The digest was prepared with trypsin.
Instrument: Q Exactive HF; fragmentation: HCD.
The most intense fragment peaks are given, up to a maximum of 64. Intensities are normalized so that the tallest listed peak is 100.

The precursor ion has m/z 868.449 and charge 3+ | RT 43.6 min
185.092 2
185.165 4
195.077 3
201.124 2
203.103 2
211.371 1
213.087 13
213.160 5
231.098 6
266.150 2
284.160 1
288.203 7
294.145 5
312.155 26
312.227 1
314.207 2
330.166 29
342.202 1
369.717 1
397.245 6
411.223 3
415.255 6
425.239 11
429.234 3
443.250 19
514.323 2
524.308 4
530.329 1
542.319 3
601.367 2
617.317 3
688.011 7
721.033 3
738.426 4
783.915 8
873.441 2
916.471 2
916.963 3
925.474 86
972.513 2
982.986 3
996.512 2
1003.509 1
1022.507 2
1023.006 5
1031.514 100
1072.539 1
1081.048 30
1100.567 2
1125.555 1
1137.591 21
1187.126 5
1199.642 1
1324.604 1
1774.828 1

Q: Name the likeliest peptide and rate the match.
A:
#1 ETVIVPDPADRATIEEEHALELR - 0.99

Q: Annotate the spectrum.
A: 185.17 VI-28 internal | 201.12 TV internal | 203.10 a2 | 213.09 b2-18 | 213.16 VI internal | 231.10 b2 | 288.20 y2 | 312.16 b3-18 | 312.23 VIV internal | 314.21 TVI internal | 330.17 b3 | 369.72 y6^2 | 415.26 a4 | 425.24 b4-18 | 443.25 b4 | 514.32 a5 | 524.31 b5-18 | 530.33 y4 | 542.32 b5 | 601.37 y5 | 738.43 y6 | 783.92 y13^2 | 916.47 y16-18^2 | 916.96 y16-17^2 | 925.47 y16^2 | 982.99 y17^2 | 996.51 y8 | 1022.51 y18-18^2 | 1023.01 y18-17^2 | 1031.51 y18^2 | 1072.54 y19-17^2 | 1081.05 y19^2 | 1125.56 y9 | 1137.59 y20^2 | 1187.13 y21^2

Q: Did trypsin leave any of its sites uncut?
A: Yes, 1; the enzyme did not cut after R11.

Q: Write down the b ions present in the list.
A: b2, b3, b4 and b5.